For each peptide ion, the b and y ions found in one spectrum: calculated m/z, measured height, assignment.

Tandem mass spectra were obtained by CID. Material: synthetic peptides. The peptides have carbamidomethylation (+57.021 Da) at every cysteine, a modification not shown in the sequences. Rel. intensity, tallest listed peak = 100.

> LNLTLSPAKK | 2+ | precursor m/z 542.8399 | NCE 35
<peaks>
228.134/69.5 b2
265.668/1.7 y5(2+)
275.208/5.1 y2
322.211/3.4 y6(2+)
341.218/22.0 b3
346.245/1.7 y3
372.734/6.8 y7(2+)
429.276/42.4 y8(2+)
442.266/22.0 b4
443.298/39.0 y4
469.787/8.5 b9(2+)
486.298/64.4 y9(2+)
530.330/64.4 y5
555.350/5.1 b5
642.382/8.5 b6
643.414/57.6 y6
739.435/5.1 b7
744.461/100.0 y7
810.472/5.1 b8
857.545/72.9 y8
938.567/27.1 b9
971.588/8.5 y9
</peaks>

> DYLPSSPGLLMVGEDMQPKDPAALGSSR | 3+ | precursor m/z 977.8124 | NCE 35
<peaks>
392.182/2.9 b3
663.298/2.9 b6
758.416/1.4 y8
829.894/2.9 y16(2+)
873.442/2.9 y9
879.428/2.9 y17(2+)
944.948/2.9 y18(2+)
1135.069/29.0 y22(2+)
1136.037/13.0 b21(2+)
1178.585/5.8 y23(2+)
1222.101/4.3 y24(2+)
1270.628/100.0 y25(2+)
1327.170/2.9 y26(2+)
</peaks>

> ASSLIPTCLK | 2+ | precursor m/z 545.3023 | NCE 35
<peaks>
359.193/7.0 b4
466.268/4.0 y8(2+)
472.277/57.0 b5
618.328/100.0 y5
731.412/17.0 y6
844.496/3.0 y7
931.528/3.0 y8
943.492/1.0 b9
</peaks>

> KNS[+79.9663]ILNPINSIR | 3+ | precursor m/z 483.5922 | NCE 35
<peaks>
175.119/6.0 y1
243.145/2.0 b2
245.143/2.0 y4(2+)
288.203/3.0 y2
318.659/5.0 b5(2+)
350.211/89.0 y6(2+)
375.235/27.0 y3
407.233/31.0 y7(2+)
410.144/4.0 b3
424.207/56.0 b7(2+)
463.775/6.0 y8(2+)
489.278/100.0 y4
523.228/2.0 b4
537.771/8.0 b9(2+)
581.287/2.0 b10(2+)
602.362/6.0 y5
603.816/6.0 y10(2+)
636.312/16.0 b5
637.829/2.0 b11(2+)
699.415/21.0 y6
750.355/59.0 b6
813.458/1.0 y7
847.407/2.0 b7
960.491/1.0 b8
</peaks>

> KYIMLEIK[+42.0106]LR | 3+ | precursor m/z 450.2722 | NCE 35
<peaks>
175.119/11.0 y1
229.658/11.0 y3(2+)
268.649/1.0 b4(2+)
286.200/57.0 y4(2+)
288.203/69.0 y2
292.166/1.0 b2
325.191/20.0 b5(2+)
350.721/22.0 y5(2+)
389.712/65.0 b6(2+)
405.250/15.0 b3
407.263/10.0 y6(2+)
458.309/100.0 y3
472.784/5.0 y7(2+)
529.326/1.0 y8(2+)
531.307/45.0 b8(2+)
536.290/58.0 b4
571.393/84.0 y4
587.849/18.0 b9(2+)
610.857/4.0 y9(2+)
649.374/44.0 b5
700.435/24.0 y5
778.417/74.0 b6
813.519/2.0 y6
891.501/5.0 b7
1061.606/1.0 b8
</peaks>

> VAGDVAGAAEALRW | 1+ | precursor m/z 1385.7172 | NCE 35
<peaks>
545.319/8.0 y4
745.399/1.0 y6
816.436/2.0 y7
873.458/2.0 y8
912.442/1.0 b11
944.495/3.0 y9
1025.526/2.0 b12
1043.563/100.0 y10
1158.590/3.0 y11
1181.627/13.0 b13
1215.612/3.0 y12
1286.649/1.0 y13
</peaks>

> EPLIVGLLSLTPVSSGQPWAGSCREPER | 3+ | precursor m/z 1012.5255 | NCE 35
<peaks>
453.271/2.0 b4
495.725/2.0 y8(2+)
531.243/1.0 y9(2+)
552.339/3.0 b5
672.809/5.0 y11(2+)
722.445/5.0 b7
808.865/1.0 y14(2+)
835.529/8.0 b8
852.381/4.0 y15(2+)
901.916/1.0 y16(2+)
922.561/5.0 b9
950.442/54.0 y17(2+)
1000.966/45.0 y18(2+)
1035.645/3.0 b10
1057.508/35.0 y19(2+)
1101.024/72.0 y20(2+)
1136.693/3.0 b11
1157.566/57.0 y21(2+)
1214.108/13.0 y22(2+)
1233.745/8.0 b12
1242.619/100.0 y23(2+)
1292.153/55.0 y24(2+)
1348.695/5.0 y25(2+)
1405.237/1.0 y26(2+)
</peaks>

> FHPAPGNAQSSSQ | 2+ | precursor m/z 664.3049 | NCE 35
<peaks>
234.108/13.0 y2
285.135/44.0 b2
321.140/7.0 y3
382.187/4.0 b3
396.693/2.0 b8(2+)
408.173/18.0 y4
453.224/61.0 b4
460.722/2.0 b9(2+)
504.238/6.0 b10(2+)
536.231/20.0 y5
547.754/9.0 b11(2+)
550.277/4.0 b5
590.771/50.0 y12(2+)
607.268/21.0 y6
721.311/20.0 y7
778.333/2.0 y8
792.379/24.0 b8
875.385/100.0 y9
920.437/60.0 b9
946.422/1.0 y10
1007.469/26.0 b10
1043.475/28.0 y11
1094.501/29.0 b11
1180.534/21.0 y12
1181.533/32.0 b12
</peaks>